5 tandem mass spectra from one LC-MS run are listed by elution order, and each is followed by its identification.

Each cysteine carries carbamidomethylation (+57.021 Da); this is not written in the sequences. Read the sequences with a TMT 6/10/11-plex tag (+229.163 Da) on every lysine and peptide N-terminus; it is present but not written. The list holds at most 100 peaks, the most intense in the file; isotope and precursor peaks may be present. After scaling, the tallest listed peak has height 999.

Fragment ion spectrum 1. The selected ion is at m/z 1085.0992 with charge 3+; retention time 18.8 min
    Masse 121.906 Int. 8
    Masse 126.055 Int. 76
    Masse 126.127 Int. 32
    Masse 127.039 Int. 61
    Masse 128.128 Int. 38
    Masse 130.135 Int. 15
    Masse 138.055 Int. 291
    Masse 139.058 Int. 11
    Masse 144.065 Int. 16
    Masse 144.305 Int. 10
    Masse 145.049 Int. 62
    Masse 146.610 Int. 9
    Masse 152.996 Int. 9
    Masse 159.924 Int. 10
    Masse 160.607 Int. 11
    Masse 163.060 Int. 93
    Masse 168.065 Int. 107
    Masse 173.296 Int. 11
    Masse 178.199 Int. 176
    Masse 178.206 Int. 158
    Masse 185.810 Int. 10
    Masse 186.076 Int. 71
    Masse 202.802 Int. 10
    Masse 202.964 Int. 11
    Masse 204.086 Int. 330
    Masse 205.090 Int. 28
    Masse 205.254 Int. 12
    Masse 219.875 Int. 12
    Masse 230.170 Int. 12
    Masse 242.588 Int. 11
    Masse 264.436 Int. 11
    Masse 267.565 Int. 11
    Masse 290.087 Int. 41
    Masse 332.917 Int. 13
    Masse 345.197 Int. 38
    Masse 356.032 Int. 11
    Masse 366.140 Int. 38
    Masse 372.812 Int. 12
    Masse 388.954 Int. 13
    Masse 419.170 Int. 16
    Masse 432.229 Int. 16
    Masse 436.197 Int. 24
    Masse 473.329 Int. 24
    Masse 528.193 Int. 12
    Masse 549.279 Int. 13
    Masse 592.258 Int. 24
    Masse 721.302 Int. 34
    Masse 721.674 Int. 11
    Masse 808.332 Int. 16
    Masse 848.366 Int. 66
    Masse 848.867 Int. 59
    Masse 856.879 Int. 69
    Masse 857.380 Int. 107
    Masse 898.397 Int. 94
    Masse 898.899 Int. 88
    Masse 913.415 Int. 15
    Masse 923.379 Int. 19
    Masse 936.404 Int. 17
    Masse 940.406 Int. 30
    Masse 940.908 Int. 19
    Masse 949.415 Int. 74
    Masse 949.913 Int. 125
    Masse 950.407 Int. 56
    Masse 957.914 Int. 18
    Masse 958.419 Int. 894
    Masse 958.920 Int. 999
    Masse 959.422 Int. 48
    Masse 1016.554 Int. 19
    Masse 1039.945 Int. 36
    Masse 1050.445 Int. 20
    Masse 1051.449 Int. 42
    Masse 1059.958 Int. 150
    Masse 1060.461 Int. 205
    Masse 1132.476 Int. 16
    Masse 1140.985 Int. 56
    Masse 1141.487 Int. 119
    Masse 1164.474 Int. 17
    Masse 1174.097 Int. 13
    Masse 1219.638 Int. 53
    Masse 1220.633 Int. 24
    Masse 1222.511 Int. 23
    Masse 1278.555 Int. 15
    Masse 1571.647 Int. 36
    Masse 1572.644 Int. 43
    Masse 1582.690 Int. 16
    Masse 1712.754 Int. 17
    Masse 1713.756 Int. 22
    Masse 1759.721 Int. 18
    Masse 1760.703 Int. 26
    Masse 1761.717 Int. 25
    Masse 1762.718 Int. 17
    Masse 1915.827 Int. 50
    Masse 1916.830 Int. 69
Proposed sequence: DSCESNQN(HexNAc2Hex7)ITCR
Est. probability: 90%
Molecular formula: C120[13C]4H206N23[15N]O72S2; Matched intensity: 67%; Protein's organism: Mus musculus
Fragment assignments: 126.127 -> tag reporter, 128.128 -> tag reporter, 130.135 -> tag reporter, 138.055 -> HexNAc fragment oxonium, 139.058 -> HexNAc fragment oxonium iso1, 144.065 -> HexNAc fragment oxonium, 168.065 -> HexNAc-2H2O oxonium, 186.076 -> HexNAc-H2O oxonium, 204.086 -> HexNAc oxonium, 205.090 -> HexNAc oxonium iso1, 230.170 -> cleaved tag, 345.197 -> b1, 366.140 -> HexHexNAc oxonium, 419.170 -> y3-NH3, 432.229 -> b2, 436.197 -> y3, 528.193 -> Hex2HexNAc oxonium, 549.279 -> y4, 592.258 -> b3, 721.302 -> b4, 808.332 -> b5, 856.879 -> Y0++, 857.380 -> Y0++ iso1, 958.419 -> Y1++, 958.920 -> Y1++ iso1, 959.422 -> Y1++ iso2, 1050.445 -> b7, 1059.958 -> Y2++, 1060.461 -> Y2++ iso1, 1140.985 -> Y3++, 1141.487 -> Y3++ iso1, 1164.474 -> b8, 1712.754 -> Y0, 1713.756 -> Y0 iso1, 1915.827 -> Y1, 1916.830 -> Y1 iso1

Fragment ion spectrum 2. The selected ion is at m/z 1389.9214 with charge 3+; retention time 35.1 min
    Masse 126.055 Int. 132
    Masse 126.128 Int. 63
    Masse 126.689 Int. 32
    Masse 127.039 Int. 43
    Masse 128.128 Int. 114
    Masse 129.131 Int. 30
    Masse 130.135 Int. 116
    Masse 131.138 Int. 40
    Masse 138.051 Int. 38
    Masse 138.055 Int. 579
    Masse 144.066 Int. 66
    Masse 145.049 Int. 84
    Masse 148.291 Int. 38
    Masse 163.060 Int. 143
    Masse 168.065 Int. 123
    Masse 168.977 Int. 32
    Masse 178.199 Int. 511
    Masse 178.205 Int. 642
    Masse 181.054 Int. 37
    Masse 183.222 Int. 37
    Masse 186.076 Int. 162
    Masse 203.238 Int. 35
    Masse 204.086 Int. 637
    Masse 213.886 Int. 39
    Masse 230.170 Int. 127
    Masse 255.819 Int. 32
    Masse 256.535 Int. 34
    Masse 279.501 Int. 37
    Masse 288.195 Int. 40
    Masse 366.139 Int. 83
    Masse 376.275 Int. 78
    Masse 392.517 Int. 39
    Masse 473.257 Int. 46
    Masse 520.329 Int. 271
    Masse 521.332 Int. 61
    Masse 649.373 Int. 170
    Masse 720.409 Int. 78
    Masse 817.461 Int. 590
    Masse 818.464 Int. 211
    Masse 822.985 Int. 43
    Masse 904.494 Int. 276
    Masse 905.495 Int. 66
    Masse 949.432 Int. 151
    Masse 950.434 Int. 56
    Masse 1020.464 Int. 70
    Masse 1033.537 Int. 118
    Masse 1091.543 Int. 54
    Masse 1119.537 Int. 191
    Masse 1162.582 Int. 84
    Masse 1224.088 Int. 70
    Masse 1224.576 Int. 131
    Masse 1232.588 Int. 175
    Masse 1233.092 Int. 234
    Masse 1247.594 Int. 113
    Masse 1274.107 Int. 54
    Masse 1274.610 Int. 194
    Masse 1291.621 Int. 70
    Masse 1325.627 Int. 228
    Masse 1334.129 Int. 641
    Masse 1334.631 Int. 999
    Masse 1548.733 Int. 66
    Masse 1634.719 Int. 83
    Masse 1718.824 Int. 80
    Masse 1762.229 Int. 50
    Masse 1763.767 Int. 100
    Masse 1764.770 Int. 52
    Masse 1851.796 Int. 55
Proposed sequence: EN(HexNAc2Hex8)GTDAVQEEEESPAEGSK selected as M+1
Est. probability: 90%
Molecular formula: C159[13C]8H270N26[15N]2O93; Matched intensity: 63%; Protein's organism: Mus musculus
Fragment assignments: 126.128 -> tag reporter, 128.128 -> tag reporter, 129.131 -> tag reporter, 130.135 -> tag reporter, 131.138 -> tag reporter, 138.055 -> HexNAc fragment oxonium, 144.066 -> HexNAc fragment oxonium, 168.065 -> HexNAc-2H2O oxonium, 186.076 -> HexNAc-H2O oxonium, 204.086 -> HexNAc oxonium, 230.170 -> cleaved tag, 366.139 -> HexHexNAc oxonium, 376.275 -> y1, 473.257 -> b2, 520.329 -> y3, 521.332 -> y3 iso1, 649.373 -> y4, 720.409 -> y5, 817.461 -> y6, 818.464 -> y6 iso1, 904.494 -> y7, 905.495 -> y7 iso1, 1033.537 -> y8, 1162.582 -> y9, 1232.588 -> Y0++, 1233.092 -> Y0++ iso1, 1291.621 -> y10, 1334.129 -> Y1++, 1334.631 -> Y1++ iso1, 1548.733 -> y12, 1718.824 -> y14

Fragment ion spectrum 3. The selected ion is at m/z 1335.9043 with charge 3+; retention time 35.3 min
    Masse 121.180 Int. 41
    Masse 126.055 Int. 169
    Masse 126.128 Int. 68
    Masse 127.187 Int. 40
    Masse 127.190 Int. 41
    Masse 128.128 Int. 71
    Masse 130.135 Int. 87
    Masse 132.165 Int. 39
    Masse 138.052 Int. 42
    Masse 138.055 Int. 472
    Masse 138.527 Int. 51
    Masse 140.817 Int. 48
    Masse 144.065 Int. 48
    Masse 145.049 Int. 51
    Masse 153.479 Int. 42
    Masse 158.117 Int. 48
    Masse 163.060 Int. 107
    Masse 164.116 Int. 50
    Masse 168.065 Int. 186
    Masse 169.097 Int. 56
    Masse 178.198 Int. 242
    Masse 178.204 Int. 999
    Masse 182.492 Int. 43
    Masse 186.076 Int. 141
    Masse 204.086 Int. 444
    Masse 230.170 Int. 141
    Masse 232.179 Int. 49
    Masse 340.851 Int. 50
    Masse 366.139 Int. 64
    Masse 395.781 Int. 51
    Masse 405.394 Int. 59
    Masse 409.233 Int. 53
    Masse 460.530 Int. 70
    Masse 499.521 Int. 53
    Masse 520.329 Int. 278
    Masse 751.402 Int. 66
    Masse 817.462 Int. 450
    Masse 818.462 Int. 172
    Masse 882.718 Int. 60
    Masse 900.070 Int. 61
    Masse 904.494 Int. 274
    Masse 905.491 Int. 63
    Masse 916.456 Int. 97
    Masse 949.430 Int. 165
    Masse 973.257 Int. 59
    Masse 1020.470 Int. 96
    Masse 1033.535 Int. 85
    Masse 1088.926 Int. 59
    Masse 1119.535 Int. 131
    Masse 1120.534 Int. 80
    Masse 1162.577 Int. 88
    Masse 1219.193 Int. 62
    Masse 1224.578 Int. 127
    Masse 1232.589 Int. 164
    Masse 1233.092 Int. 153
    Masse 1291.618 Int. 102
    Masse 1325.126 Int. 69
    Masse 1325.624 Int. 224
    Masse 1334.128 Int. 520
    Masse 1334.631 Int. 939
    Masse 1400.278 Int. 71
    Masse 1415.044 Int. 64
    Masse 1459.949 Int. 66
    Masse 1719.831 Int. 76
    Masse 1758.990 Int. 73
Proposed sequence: EN(HexNAc2Hex7)GTDAVQEEEESPAEGSK selected as M+1
Est. probability: 90%
Molecular formula: C153[13C]8H260N26[15N]2O88; Matched intensity: 57%; Protein's organism: Mus musculus
Fragment assignments: 126.128 -> tag reporter, 128.128 -> tag reporter, 130.135 -> tag reporter, 138.055 -> HexNAc fragment oxonium, 144.065 -> HexNAc fragment oxonium, 168.065 -> HexNAc-2H2O oxonium, 169.097 -> int PA, 186.076 -> HexNAc-H2O oxonium, 204.086 -> HexNAc oxonium, 230.170 -> cleaved tag, 366.139 -> HexHexNAc oxonium, 409.233 -> y6++, 520.329 -> y3, 817.462 -> y6, 818.462 -> y6 iso1, 904.494 -> y7, 905.491 -> y7 iso1, 916.456 -> b7, 1033.535 -> y8, 1162.577 -> y9, 1232.589 -> Y0++, 1233.092 -> Y0++ iso1, 1291.618 -> y10, 1334.128 -> Y1++, 1334.631 -> Y1++ iso1

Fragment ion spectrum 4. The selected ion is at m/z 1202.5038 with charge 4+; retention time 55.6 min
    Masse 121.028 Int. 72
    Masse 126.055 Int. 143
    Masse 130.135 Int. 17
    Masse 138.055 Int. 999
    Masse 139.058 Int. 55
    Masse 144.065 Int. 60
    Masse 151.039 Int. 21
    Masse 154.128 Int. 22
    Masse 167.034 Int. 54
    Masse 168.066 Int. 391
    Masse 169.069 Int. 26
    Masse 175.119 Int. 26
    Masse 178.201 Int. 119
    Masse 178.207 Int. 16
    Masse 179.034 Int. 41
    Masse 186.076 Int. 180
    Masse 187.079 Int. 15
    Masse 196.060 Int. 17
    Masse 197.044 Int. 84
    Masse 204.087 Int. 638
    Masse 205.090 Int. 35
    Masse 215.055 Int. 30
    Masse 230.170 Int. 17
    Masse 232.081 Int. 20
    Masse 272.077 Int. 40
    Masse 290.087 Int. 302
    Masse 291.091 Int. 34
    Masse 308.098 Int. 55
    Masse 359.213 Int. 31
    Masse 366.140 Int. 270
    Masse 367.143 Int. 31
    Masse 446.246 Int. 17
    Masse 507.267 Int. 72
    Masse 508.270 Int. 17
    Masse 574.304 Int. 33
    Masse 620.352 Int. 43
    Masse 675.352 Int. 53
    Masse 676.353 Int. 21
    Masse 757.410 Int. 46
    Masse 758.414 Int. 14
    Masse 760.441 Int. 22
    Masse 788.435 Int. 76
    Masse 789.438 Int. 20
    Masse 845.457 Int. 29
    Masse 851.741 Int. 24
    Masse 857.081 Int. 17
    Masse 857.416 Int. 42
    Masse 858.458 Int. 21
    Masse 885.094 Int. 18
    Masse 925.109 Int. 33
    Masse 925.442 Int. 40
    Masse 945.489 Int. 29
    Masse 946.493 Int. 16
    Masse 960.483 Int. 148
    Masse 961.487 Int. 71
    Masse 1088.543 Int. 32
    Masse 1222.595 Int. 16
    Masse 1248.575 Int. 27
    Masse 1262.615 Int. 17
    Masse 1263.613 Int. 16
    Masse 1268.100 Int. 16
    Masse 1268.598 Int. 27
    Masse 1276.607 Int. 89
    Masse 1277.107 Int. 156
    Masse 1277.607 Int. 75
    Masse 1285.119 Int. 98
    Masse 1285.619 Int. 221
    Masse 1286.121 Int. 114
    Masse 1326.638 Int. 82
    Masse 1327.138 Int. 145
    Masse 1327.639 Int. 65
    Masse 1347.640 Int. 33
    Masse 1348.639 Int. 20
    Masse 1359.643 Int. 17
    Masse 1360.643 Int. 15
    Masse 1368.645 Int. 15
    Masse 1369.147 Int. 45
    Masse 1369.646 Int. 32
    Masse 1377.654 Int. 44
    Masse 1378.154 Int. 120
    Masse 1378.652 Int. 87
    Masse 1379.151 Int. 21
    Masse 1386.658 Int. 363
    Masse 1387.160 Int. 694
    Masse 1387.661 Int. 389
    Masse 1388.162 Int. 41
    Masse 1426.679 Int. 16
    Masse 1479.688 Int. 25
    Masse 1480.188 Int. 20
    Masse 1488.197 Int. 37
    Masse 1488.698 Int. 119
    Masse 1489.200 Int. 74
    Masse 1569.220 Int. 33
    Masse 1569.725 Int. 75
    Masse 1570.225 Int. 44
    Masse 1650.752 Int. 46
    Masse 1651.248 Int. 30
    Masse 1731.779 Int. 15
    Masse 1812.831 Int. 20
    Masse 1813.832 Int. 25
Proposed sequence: ESQTIGDQCVYN(HexNAc4Hex5NeuGc2)STHLGFQR selected as M+1
Est. probability: 90%
Molecular formula: C190[13C]4H306N37[15N]O100S; Matched intensity: 76%; Protein's organism: Mus musculus
Fragment assignments: 130.135 -> tag reporter, 138.055 -> HexNAc fragment oxonium, 139.058 -> HexNAc fragment oxonium iso1, 144.065 -> HexNAc fragment oxonium, 168.066 -> HexNAc-2H2O oxonium, 169.069 -> HexNAc-2H2O oxonium iso1, 175.119 -> y1, 186.076 -> HexNAc-H2O oxonium, 187.079 -> HexNAc-H2O oxonium iso1, 204.087 -> HexNAc oxonium, 205.090 -> HexNAc oxonium iso1, 230.170 -> cleaved tag, 290.087 -> NeuGc-H2O oxonium, 291.091 -> NeuGc-H2O oxonium iso1, 308.098 -> NeuGc oxonium, 359.213 -> b1, 366.140 -> HexHexNAc oxonium, 367.143 -> HexHexNAc oxonium iso1, 446.246 -> b2, 507.267 -> y4, 508.270 -> y4 iso1, 574.304 -> b3, 620.352 -> y5, 675.352 -> b4, 676.353 -> b4 iso1, 757.410 -> y6, 758.414 -> y6 iso1, 760.441 -> a5, 788.435 -> b5, 789.438 -> b5 iso1, 845.457 -> b6, 857.081 -> Y0+++, 857.416 -> Y0+++ iso1, 858.458 -> y7, 945.489 -> y8, 946.493 -> y8 iso1, 960.483 -> b7, 961.487 -> b7 iso1, 1088.543 -> b8, 1222.595 -> y10, 1248.575 -> b9, 1285.119 -> Y0++, 1285.619 -> Y0++ iso1, 1286.121 -> Y0++ iso2, 1347.640 -> b10, 1348.639 -> b10 iso1, 1386.658 -> Y1++, 1387.160 -> Y1++ iso1, 1387.661 -> Y1++ iso2, 1388.162 -> Y1++ iso3, 1488.197 -> Y2++, 1488.698 -> Y2++ iso1, 1489.200 -> Y2++ iso2, 1569.220 -> Y3++, 1569.725 -> Y3++ iso1, 1570.225 -> Y3++ iso2, 1812.831 -> b14, 1813.832 -> b14 iso1

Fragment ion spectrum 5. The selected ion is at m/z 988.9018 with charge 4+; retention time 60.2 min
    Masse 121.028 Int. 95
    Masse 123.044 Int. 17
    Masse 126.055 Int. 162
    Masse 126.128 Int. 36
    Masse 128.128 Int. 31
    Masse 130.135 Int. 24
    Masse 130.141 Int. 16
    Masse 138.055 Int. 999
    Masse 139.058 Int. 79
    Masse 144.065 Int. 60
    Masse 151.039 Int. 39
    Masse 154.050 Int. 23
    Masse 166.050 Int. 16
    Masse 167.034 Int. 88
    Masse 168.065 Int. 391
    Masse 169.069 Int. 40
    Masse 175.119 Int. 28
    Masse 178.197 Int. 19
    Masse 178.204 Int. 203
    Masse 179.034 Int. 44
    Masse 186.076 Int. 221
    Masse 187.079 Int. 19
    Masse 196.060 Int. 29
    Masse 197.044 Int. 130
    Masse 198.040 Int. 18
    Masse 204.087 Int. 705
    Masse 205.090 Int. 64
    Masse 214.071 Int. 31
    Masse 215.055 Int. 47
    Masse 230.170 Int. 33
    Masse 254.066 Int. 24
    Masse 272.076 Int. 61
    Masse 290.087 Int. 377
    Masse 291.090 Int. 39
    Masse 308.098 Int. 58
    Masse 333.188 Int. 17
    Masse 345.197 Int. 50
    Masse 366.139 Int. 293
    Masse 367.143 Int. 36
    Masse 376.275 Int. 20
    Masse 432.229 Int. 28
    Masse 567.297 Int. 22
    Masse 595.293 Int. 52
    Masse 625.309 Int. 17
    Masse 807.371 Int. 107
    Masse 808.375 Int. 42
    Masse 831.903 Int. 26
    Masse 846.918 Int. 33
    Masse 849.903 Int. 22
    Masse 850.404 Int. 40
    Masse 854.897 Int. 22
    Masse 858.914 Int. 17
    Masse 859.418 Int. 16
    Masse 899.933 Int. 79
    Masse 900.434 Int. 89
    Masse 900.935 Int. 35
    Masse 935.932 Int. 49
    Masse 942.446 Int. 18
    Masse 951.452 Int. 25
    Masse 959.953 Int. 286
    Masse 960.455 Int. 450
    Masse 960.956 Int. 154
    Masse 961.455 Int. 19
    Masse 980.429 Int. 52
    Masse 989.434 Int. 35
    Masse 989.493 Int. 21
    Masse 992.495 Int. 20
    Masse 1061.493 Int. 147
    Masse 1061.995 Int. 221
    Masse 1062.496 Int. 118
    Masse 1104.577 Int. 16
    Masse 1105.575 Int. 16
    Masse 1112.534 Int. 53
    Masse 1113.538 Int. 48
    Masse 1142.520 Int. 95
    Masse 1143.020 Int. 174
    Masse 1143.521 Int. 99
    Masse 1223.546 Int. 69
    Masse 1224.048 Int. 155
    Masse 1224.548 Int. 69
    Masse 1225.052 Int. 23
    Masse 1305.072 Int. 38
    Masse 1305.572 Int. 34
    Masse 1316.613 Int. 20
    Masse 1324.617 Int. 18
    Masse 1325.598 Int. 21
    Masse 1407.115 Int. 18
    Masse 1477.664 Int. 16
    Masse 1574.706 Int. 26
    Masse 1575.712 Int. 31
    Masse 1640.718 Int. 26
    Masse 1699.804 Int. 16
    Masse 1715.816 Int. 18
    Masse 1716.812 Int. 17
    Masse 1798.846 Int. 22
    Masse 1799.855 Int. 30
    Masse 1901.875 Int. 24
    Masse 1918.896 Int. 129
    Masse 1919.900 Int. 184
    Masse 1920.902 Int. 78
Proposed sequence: DSYPDGN(HexNAc4Hex5NeuGc2)ITWYR
Est. probability: 90%
Molecular formula: C159[13C]4H247N24[15N]O87; Matched intensity: 75%; Protein's organism: Mus musculus
Fragment assignments: 126.128 -> tag reporter, 128.128 -> tag reporter, 130.135 -> tag reporter, 130.141 -> tag reporter, 138.055 -> HexNAc fragment oxonium, 139.058 -> HexNAc fragment oxonium iso1, 144.065 -> HexNAc fragment oxonium, 168.065 -> HexNAc-2H2O oxonium, 169.069 -> HexNAc-2H2O oxonium iso1, 175.119 -> y1, 186.076 -> HexNAc-H2O oxonium, 187.079 -> HexNAc-H2O oxonium iso1, 204.087 -> HexNAc oxonium, 205.090 -> HexNAc oxonium iso1, 230.170 -> cleaved tag, 290.087 -> NeuGc-H2O oxonium, 291.090 -> NeuGc-H2O oxonium iso1, 308.098 -> NeuGc oxonium, 345.197 -> b1, 366.139 -> HexHexNAc oxonium, 367.143 -> HexHexNAc oxonium iso1, 432.229 -> b2, 567.297 -> a3, 595.293 -> b3, 625.309 -> y4, 807.371 -> b5, 808.375 -> b5 iso1, 959.953 -> Y1++, 960.455 -> Y1++ iso1, 960.956 -> Y1++ iso2, 961.455 -> Y1++ iso3, 1061.493 -> Y2++, 1061.995 -> Y2++ iso1, 1062.496 -> Y2++ iso2, 1142.520 -> Y3++, 1143.020 -> Y3++ iso1, 1143.521 -> Y3++ iso2, 1223.546 -> Y4++, 1224.048 -> Y4++ iso1, 1224.548 -> Y4++ iso2, 1225.052 -> Y4++ iso3, 1715.816 -> Y0, 1716.812 -> Y0 iso1, 1918.896 -> Y1, 1919.900 -> Y1 iso1, 1920.902 -> Y1 iso2

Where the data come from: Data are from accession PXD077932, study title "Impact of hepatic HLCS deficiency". Material from Mus musculus was analysed. Experimental condition: run type: fraction series; material: liver; genotype: Hlcs floxed; time: 24 h fasted; tmt mix: eGFP-injected control and iCre-injected Hlcs liver knockout; fraction: 23. Enzymatic digestion was performed using trypsin. Setup: Orbitrap Fusion Lumos, HCD.